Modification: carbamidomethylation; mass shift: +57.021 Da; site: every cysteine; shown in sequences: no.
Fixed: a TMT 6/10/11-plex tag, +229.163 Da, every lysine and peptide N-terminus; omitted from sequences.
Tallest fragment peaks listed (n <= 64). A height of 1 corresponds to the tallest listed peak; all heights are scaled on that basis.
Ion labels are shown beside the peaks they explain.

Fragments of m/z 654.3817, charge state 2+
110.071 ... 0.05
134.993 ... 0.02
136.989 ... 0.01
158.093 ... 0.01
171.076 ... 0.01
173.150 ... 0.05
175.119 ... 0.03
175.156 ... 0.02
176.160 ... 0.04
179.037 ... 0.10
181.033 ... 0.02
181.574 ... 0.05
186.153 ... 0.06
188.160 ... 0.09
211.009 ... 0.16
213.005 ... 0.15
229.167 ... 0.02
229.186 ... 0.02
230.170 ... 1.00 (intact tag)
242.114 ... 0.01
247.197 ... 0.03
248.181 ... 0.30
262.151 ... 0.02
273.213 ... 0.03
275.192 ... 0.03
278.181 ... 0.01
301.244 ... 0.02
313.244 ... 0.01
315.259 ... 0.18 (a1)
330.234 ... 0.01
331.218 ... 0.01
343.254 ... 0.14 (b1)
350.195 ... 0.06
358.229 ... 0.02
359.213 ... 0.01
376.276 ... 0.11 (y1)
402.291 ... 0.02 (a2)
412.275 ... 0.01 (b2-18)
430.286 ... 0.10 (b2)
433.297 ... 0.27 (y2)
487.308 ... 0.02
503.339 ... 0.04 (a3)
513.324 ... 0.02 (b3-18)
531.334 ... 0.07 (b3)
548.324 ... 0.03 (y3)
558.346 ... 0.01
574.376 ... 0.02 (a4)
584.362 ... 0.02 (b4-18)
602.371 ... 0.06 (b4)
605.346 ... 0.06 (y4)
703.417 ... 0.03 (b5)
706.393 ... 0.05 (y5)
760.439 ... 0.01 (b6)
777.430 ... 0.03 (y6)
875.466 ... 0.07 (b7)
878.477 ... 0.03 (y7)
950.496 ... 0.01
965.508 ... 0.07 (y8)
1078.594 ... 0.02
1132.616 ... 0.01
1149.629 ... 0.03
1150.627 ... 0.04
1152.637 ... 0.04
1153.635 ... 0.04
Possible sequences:
1. ISTATGDGK: 99%
Modified residues: only the fixed ones
Chemical formula: C50[13C]8H100N12[15N]2O19
Precursor mass error: -0.7 ppm
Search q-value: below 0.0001
Species: Mus musculus
Observed mass: 1306.749 Da
Residues whose order the peaks leave open: none

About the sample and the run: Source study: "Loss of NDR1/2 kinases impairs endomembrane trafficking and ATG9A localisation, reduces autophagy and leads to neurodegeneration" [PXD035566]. Origin (species): Mus musculus. Recorded for this sample: strain: C57BL/6J background; material: hippocampus; time: postnatal day 20; extract: total proteome (phospho-enrichment flow-through), high-pH reversed-phase fraction; tmt mix: 5 control and 5 Ndr1/2 double knockout hippocampi; fraction: high-pH fraction 4. Proteolysis was carried out with trypsin. Mass spectrometer Orbitrap Eclipse, fragmentation HCD.